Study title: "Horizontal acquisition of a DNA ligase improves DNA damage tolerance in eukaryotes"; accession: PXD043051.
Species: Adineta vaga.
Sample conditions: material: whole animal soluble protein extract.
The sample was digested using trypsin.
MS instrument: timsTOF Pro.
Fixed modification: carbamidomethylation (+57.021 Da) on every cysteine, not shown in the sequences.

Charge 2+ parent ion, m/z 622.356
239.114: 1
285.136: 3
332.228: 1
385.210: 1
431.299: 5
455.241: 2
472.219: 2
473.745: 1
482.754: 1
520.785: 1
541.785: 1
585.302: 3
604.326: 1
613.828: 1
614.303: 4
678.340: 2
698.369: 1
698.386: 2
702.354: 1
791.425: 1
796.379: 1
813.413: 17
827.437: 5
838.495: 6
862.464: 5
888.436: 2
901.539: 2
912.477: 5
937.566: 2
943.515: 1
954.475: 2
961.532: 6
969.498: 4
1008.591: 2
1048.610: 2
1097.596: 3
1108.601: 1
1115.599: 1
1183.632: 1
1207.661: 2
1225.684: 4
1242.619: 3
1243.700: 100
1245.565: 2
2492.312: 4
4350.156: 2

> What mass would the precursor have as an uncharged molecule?
The value is 1242.697 Da, the product of (m/z − 1.00728) and 2.

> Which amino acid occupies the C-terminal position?
Lysine, i.e. K.

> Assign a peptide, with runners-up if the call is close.
RADELIDVGKK (99%)

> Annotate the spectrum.
y3 = 332.228 | y4 = 431.299 | b4 = 472.219 | b5 = 585.302 | b6 = 698.386 | b7-NH3 = 796.379 | b7 = 813.413 | y8 = 901.539 | b8 = 912.477 | b9 = 969.498 | b10 = 1097.596 | precursor = 1243.700

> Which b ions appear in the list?
b4, b5, b6, b7, b8, b9 and b10.

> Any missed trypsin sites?
Number missed: 2, directly after R1 and K10.

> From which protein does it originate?
Eukaryotic translation initiation factor 3 subunit A (JYZ213_LOCUS28081, A0A814XZI3, Adineta steineri), residues 12 to 22 (shared; other genes: 2).

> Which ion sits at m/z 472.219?
The m/z 472.219 peak is b4, meaning the first 4 residues (RADE), charge 1+.